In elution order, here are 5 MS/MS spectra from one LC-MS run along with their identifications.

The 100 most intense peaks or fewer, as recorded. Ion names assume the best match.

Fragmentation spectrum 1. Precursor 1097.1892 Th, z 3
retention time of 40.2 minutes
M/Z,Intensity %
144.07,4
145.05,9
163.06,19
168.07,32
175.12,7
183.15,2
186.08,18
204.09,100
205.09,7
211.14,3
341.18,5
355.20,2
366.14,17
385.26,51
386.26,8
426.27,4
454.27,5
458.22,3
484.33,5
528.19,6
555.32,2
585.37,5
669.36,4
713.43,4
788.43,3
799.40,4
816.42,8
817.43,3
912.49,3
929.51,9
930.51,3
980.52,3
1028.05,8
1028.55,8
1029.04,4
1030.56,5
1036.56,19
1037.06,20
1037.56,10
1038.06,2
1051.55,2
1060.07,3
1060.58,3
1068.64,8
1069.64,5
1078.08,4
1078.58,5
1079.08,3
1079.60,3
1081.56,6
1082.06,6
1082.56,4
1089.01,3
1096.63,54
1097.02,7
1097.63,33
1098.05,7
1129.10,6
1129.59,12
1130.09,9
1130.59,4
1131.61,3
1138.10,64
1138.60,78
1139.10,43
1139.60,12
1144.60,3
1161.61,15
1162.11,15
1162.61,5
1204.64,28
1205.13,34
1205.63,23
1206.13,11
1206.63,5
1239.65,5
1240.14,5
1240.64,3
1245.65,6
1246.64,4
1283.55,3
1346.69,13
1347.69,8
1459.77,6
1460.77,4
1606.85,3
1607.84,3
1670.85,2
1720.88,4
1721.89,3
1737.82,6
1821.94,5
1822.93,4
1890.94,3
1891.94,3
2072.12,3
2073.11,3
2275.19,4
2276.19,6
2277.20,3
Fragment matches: 204.09 HexNAc oxonium | 1138.60 Y1^2 iso1 | 1138.10 Y1^2 | 385.26 y3 | 1139.10 Y1^2 iso2 | 168.07 HexNAc-2H2O oxonium | 1037.06 Y0^2 iso1 | 1036.56 Y0^2 | 186.08 HexNAc-H2O oxonium | 366.14 HexHexNAc oxonium | 1139.60 Y1^2 iso3 | 1037.56 Y0^2 iso2 | 929.51 b9 | 386.26 y3 iso1 | 816.42 b8 | 205.09 HexNAc oxonium iso1 | 175.12 y1 | 1245.65 b12 | 528.19 Hex2HexNAc oxonium | 2276.19 Y1 iso1 | 454.27 b5 | 1030.56 b10 | 585.37 y5 | 341.18 internal-PSGV | 484.33 y4 | 144.07 HexNAc fragment oxonium | 2275.19 Y1 | 799.40 b8-NH3 | 426.27 a5 | 669.36 b7 | 713.43 y6 | 1246.64 b12 iso1 | 930.51 b9 iso1 | 817.43 b8 iso1 | 1144.60 b11 | 2277.20 Y1 iso2 | 2072.12 Y0 | 912.49 b9-NH3 | 2073.11 Y0 iso1 | 211.14 b2 | 788.43 a8 | 555.32 b6 | 1038.06 Y0^2 iso3 | 1670.85 b16-NH3 | 355.20 b4 | 183.15 a2
Peptide: IPSGVTNFITNTN(+1216.42)QTVPLR with an M+1 precursor, probability 0.90
Explained intensity: 57% | Backbone bonds with an ion: 15 of 18

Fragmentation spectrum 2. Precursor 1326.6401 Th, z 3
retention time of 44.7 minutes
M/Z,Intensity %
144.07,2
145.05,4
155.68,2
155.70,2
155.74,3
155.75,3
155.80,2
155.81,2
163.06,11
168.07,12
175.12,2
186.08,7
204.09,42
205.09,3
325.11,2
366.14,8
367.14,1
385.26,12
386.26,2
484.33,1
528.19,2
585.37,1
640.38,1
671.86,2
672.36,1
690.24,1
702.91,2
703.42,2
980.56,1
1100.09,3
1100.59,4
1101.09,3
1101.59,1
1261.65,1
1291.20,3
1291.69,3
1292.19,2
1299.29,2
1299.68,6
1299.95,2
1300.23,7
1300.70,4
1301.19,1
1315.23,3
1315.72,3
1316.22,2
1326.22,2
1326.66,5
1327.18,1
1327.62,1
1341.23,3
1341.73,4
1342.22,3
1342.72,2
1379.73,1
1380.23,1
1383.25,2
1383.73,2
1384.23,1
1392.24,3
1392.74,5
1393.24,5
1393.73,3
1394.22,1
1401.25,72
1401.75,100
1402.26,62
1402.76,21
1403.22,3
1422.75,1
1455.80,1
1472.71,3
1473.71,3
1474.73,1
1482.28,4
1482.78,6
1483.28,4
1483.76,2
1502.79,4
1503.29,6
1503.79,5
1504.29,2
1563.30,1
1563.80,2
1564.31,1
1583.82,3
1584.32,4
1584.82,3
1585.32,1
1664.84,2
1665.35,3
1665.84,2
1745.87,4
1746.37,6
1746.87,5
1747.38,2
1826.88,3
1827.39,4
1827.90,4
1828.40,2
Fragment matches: 1401.75 Y1^2 iso1 | 1401.25 Y1^2 | 1402.26 Y1^2 iso2 | 204.09 HexNAc oxonium | 1402.76 Y1^2 iso3 | 168.07 HexNAc-2H2O oxonium | 385.26 y3 | 366.14 HexHexNAc oxonium | 186.08 HexNAc-H2O oxonium | 1746.37 Y5^2 iso1 | 1503.29 Y2^2 iso1 | 1746.87 Y5^2 iso2 | 1503.79 Y2^2 iso2 | 1584.32 Y3^2 iso1 | 1745.87 Y5^2 | 1502.79 Y2^2 | 1665.35 Y4^2 iso1 | 1584.82 Y3^2 iso2 | 205.09 HexNAc oxonium iso1 | 1583.82 Y3^2 | 1665.84 Y4^2 iso2 | 1747.38 Y5^2 iso3 | 528.19 Hex2HexNAc oxonium | 386.26 y3 iso1 | 175.12 y1 | 144.07 HexNAc fragment oxonium | 671.86 b13^2 | 1664.84 Y4^2 | 1504.29 Y2^2 iso3 | 484.33 y4 | 1585.32 Y3^2 iso3 | 640.38 b6 | 585.37 y5 | 672.36 b13^2 iso1 | 367.14 HexHexNAc oxonium iso1 | 1455.80 b14 | 980.56 b10
Peptide: GDVVRIPSGVTNFITNTN(+1378.48)QTVPLR with an M+1 precursor, probability 0.90
Explained intensity: 70% | Backbone bonds with an ion: 8 of 23

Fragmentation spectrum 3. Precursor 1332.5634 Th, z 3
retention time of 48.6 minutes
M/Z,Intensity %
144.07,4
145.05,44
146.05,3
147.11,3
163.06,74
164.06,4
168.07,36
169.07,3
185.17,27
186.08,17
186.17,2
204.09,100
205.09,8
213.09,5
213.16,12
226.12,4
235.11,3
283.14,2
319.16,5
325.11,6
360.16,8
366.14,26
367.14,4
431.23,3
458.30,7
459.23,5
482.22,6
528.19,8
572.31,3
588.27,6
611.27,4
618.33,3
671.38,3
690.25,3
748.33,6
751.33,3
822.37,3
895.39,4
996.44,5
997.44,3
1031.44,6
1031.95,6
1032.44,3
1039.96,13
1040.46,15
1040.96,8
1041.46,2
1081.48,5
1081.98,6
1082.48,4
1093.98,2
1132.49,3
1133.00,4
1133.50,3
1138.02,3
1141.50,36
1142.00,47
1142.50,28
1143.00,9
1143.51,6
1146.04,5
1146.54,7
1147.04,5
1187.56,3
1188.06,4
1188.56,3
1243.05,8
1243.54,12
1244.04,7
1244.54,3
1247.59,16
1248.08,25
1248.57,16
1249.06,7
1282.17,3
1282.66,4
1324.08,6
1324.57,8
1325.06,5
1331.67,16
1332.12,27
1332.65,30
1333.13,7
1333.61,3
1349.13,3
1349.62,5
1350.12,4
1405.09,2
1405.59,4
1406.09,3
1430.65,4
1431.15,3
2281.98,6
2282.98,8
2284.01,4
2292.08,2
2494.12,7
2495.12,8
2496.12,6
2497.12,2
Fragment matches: 204.09 HexNAc oxonium | 168.07 HexNAc-2H2O oxonium | 185.17 a2 | 366.14 HexHexNAc oxonium | 1248.08 Y1^2 iso1 | 186.08 HexNAc-H2O oxonium | 1247.59 Y1^2 | 1248.57 Y1^2 iso2 | 1040.46 y17^2 iso1 | 1039.96 y17^2 | 213.16 b2 | 1040.96 y17^2 iso2 | 360.16 internal-PDF | 528.19 Hex2HexNAc oxonium | 205.09 HexNAc oxonium iso1 | 1146.54 Y0^2 iso1 | 1249.06 Y1^2 iso3 | 748.33 y6 | 588.27 internal-PDFVE | 1031.95 y17-NH3^2 iso1 | 482.22 y4 | 1031.44 y17-NH3^2 | 459.23 internal-VPDF | 1349.62 Y2^2 iso1 | 996.44 y8 | 319.16 y3 | 1146.04 Y0^2 | 213.09 internal-PD | 1147.04 Y0^2 iso2 | 1350.12 Y2^2 iso2 | 611.27 y5 | 144.07 HexNAc fragment oxonium | 895.39 y7 | 367.14 HexHexNAc oxonium iso1 | 1349.13 Y2^2 | 751.33 internal-PDFVEY | 572.31 b5 | 997.44 y8 iso1 | 235.11 internal-YA | 671.38 b6 | 169.07 HexNAc-2H2O oxonium iso1 | 147.11 y1 | 186.17 a2 iso1 | 1041.46 y17^2 iso3
Peptide: IVPDFVEYANFTFHEYGDK carrying about 1705 Da of N-glycan of unsettled composition, probability 0.90

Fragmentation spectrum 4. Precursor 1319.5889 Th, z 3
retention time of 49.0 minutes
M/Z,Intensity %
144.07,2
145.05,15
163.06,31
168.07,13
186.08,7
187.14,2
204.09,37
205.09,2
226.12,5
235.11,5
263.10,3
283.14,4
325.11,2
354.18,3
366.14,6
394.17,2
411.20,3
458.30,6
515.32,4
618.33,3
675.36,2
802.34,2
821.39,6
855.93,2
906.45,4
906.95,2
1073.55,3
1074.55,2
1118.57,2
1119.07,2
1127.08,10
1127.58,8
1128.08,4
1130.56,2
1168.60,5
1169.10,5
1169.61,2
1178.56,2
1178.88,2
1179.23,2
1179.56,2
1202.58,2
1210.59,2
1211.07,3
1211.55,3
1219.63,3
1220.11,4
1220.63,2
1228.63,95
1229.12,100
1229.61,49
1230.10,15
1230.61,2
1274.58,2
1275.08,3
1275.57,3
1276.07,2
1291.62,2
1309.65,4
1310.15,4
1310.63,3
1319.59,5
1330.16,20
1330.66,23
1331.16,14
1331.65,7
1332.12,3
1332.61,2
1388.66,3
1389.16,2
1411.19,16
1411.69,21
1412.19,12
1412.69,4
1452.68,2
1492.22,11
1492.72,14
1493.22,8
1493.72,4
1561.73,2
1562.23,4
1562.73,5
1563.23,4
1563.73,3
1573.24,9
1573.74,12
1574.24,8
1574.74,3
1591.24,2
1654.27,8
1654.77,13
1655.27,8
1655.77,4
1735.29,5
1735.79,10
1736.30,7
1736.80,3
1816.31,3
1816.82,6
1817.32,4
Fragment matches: 1229.12 Y1^2 iso1 | 1228.63 Y1^2 | 1229.61 Y1^2 iso2 | 204.09 HexNAc oxonium | 1330.66 Y2^2 iso1 | 1411.69 Y3^2 iso1 | 1330.16 Y2^2 | 1411.19 Y3^2 | 1492.72 Y4^2 iso1 | 1331.16 Y2^2 iso2 | 168.07 HexNAc-2H2O oxonium | 1573.74 Y5^2 iso1 | 1412.19 Y3^2 iso2 | 1492.22 Y4^2 | 1127.08 Y0^2 | 1573.24 Y5^2 | 1574.24 Y5^2 iso2 | 1493.22 Y4^2 iso2 | 1127.58 Y0^2 iso1 | 186.08 HexNAc-H2O oxonium | 366.14 HexHexNAc oxonium | 821.39 y6 | 1412.69 Y3^2 iso3 | 1493.72 Y4^2 iso3 | 1128.08 Y0^2 iso2 | 906.45 y16^2 | 411.20 y6^2 | 1574.74 Y5^2 iso3 | 205.09 HexNAc oxonium iso1 | 855.93 y15^2 | 906.95 y16^2 iso1 | 144.07 HexNAc fragment oxonium | 187.14 a2
Peptide: TLN(+1702.58)LTSLSIAFGVDEETMRR with an M+1 precursor, probability 0.90
Explained intensity: 64% | Backbone bonds with an ion: 3 of 19

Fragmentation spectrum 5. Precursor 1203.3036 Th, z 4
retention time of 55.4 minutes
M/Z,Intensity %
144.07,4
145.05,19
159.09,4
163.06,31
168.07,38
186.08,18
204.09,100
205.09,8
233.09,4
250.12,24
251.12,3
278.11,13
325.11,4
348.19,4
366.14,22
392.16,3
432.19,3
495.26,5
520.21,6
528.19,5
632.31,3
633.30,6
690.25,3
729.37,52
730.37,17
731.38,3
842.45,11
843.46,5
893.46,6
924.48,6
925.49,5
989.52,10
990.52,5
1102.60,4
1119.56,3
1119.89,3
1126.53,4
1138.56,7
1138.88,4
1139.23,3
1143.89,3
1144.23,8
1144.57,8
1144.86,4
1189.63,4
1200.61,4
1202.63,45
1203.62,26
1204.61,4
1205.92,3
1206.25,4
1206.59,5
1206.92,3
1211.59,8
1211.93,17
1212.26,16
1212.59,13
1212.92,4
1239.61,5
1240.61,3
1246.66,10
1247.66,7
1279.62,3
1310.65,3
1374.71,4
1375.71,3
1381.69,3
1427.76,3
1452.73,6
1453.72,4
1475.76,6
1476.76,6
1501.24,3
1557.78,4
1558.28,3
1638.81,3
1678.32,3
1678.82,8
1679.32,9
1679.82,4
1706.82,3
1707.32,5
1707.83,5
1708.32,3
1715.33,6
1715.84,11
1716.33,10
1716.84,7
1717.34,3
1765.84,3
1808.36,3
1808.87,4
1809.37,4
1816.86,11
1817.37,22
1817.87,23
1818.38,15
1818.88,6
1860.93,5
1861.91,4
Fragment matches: 204.09 HexNAc oxonium | 729.37 y6 | 168.07 HexNAc-2H2O oxonium | 250.12 a2 | 1817.87 Y1^2 iso2 | 1817.37 Y1^2 iso1 | 366.14 HexHexNAc oxonium | 186.08 HexNAc-H2O oxonium | 1211.93 Y1^3 iso1 | 730.37 y6 iso1 | 1212.26 Y1^3 iso2 | 1818.38 Y1^2 iso3 | 278.11 b2 | 1212.59 Y1^3 iso3 | 842.45 y7 | 1715.84 Y0^2 iso1 | 1816.86 Y1^2 | 1716.33 Y0^2 iso2 | 989.52 y8 | 1246.66 y11 | 205.09 HexNAc oxonium iso1 | 1211.59 Y1^3 | 1144.57 Y0^3 iso2 | 1144.23 Y0^3 iso1 | 1716.84 Y0^2 iso3 | 1247.66 y11 iso1 | 520.21 b4 | 1476.76 y13 iso1 | 1452.73 b13 | 1475.76 y13 | 1715.33 Y0^2 | 633.30 b5 | 990.52 y8 iso1 | 528.19 Hex2HexNAc oxonium | 495.26 y4 | 1239.61 b10 | 843.46 y7 iso1 | 1374.71 y12 | 1126.53 b9 | 144.07 HexNAc fragment oxonium | 348.19 y3 | 159.09 imm(W) | 1102.60 y9 | 1189.63 y10 | 392.16 b3 | 1143.89 Y0^3 | 1310.65 b11 | 731.38 y6 iso2 | 1381.69 b12 | 632.31 y5 | 251.12 a2 iso1 | 1375.71 y12 iso1 | 1240.61 b10 iso1 | 1638.81 b14
Peptide: NYNQLQDLHIAAAWAN(+1378.48)MTQGSLFLPHFNSK with an M+2 precursor, probability 0.90
Explained intensity: 68% | Backbone bonds with an ion: 21 of 29

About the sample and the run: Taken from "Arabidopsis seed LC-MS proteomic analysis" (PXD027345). The sample was prepared from Arabidopsis thaliana. The study follows total protein levels in Arabidopsis seeds at five physiological stages of germination: dry seed and 6, 26, 48 and 72 hours after imbibition, each in three biological replicates. The proteome was compared with total and polysome-associated mRNA from the same extracts to test whether changes in polysome association precede changes in protein abundance. Freeze-dried seeds extracted in Tris/sucrose/KCl/MgCl2 buffer with cycloheximide and chloramphenicol; chloroform/methanol precipitation; tryptic digest; Oasis HLB SPE cleanup; nanoAcquity 2-D UPLC coupled to Q Exactive HF. Sample conditions: strain: Columbia-0; material: germinating seeds; genotype: wild type; extract: total protein, chloroform/methanol precipitation, tryptic digest. Digestion of the proteins employed trypsin. Instrument: Q Exactive HF, HCD.